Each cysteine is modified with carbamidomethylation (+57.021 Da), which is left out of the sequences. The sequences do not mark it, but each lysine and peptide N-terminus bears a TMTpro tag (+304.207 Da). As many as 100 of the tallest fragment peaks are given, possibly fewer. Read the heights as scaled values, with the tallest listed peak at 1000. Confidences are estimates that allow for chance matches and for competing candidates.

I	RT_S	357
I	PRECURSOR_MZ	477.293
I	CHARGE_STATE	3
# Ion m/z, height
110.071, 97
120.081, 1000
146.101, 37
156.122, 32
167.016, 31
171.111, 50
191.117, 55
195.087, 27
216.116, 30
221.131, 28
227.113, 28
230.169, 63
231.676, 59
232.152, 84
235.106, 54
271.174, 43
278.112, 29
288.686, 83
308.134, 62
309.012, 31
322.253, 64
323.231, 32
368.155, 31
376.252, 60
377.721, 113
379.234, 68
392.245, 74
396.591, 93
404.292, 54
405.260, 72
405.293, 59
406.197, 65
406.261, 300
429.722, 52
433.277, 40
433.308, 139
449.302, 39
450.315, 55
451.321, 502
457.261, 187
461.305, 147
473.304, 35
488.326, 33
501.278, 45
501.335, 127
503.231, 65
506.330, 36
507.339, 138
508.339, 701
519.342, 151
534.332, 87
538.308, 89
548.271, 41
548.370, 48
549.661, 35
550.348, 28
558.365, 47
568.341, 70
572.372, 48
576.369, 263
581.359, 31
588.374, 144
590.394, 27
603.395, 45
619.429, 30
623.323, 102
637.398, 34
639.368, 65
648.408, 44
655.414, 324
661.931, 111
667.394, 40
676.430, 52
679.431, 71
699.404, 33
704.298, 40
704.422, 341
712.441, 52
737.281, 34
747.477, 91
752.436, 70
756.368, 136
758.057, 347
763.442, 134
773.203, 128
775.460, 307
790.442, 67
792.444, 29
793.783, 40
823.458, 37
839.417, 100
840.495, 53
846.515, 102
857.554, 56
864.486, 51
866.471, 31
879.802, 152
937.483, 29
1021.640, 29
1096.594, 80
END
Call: TLGAGAFGK
Probability: 99%
Monoisotopic mass: 1428.8586 Da | Intensity explained: 45% | Bond coverage: 8 of 8 | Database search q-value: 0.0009 | Precursor neutral mass: 1428.857 Da | Order taken from the database: none
Fragment matches:
120.081: F immonium
171.111: internal LG
392.245: y5²⁺
406.261: b1
433.308: y1-H2O
451.321: y1
501.335: b2-H2O
508.339: y2
519.342: b2
548.370: a3
558.365: b3-H2O
576.369: b3
637.398: y3-H2O
655.414: y3
676.430: a5
704.422: b5
775.460: b6

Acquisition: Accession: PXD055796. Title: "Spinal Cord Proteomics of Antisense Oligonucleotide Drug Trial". The sample under study is from Homo sapiens. Urea lysis, LysC/trypsin digestion, HLB desalting, TMT labelling with a pooled internal standard per batch, high-pH reversed-phase offline fractionation, nano C18 180-min gradient, data-dependent HCD MS/MS on Orbitrap Astral. Proteins were subjected to digestion with trypsin. Setup: Orbitrap Astral, HCD.